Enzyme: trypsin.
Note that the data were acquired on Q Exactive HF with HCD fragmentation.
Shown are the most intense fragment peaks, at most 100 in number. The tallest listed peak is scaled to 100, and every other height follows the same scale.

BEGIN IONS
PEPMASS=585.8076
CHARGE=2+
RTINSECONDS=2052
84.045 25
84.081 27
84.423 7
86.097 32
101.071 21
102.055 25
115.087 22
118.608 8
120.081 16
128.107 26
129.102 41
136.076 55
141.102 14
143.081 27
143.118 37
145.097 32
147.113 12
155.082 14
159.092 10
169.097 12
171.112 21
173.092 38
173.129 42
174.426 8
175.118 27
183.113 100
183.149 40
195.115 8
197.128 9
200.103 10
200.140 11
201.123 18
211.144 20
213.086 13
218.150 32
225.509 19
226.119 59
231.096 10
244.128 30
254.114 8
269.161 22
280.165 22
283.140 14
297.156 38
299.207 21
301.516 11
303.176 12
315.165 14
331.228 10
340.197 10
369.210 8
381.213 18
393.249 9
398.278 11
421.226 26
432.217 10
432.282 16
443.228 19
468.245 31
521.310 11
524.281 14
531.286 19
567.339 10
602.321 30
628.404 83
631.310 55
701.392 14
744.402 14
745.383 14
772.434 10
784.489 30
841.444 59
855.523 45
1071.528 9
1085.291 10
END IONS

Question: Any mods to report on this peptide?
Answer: Modifications to report: none.

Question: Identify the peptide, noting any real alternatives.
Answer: VTEPIYSYAK (99%)

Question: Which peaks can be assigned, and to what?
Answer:
- 84.045: imm(E-H2O)
- 84.081: imm(K-NH3)
- 86.097: imm(L/I)
- 102.055: imm(E)
- 129.102: y(1)-H2O
- 136.076: imm(Y)
- 147.113: y(1)
- 173.129: a(2)
- 183.113: b(2)-H2O
- 200.140: y(2)-H2O
- 201.123: b(2)
- 218.150: y(2)
- 381.213: y(3)
- 421.226: y(7)++
- 468.245: y(4)
- 631.310: y(5)
- 841.444: y(7)
- 1071.528: y(9)

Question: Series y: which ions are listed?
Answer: y1, y2, y3, y4, y5, y7 and y9.

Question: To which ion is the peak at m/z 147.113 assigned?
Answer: Peak m/z 147.113 -> y(1): the last residue (K), charge 1+.

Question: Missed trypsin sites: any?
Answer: There are none.